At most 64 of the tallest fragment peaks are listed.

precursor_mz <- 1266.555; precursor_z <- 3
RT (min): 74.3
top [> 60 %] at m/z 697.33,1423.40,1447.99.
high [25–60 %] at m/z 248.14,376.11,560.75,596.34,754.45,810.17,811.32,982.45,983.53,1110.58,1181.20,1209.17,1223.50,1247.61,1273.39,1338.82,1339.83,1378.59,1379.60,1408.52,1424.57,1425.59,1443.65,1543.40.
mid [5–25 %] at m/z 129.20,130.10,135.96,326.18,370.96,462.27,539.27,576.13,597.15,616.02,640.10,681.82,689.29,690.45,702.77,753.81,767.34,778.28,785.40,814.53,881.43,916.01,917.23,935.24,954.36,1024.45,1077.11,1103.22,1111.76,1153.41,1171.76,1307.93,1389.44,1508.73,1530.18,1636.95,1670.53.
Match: KGELM(ox)ENDQDAMEYSSEEEEVDLQTALTGYQTK [55%]; or KGELMENDQDAM(ox)EYSSEEEEVDLQTALTGYQTK [40%]
The peaks do not settle the modification site.
Protein match: Probable ATP-dependent RNA helicase DDX46 (Ddx46, Q569Z5); Residues: 281-313
Marked peaks (best match):
mz,ion
129.20,y1-H2O
130.10,y1-NH3
135.96,imm. Y
248.14,y2
376.11,y3
539.27,y4
596.34,y5
597.15,y5 13C
697.33,y6
754.45,b13 2+
810.17,y7
881.43,y8
982.45,y9
983.53,y9 13C
1110.58,y10
1111.76,y10 13C
1181.20,b20 2+
1223.50,y11
1247.61,b11
1338.82,y12
1339.83,y12 13C
1378.59,b12
1408.52,b24 2+
1670.53,b14

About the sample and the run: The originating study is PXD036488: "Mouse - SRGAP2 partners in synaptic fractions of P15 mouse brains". Sample species: Mus musculus. Conditions of this sample: strain: Swiss; material: brain synaptic membrane fraction; time: postnatal day 15; extract: co-immunoprecipitation, on-bead tryptic digest. The enzyme used for digestion was trypsin. Acquisition details: instrument Orbitrap Fusion, fragmentation HCD. MS2 resolution: low (0.5 m/z tolerance).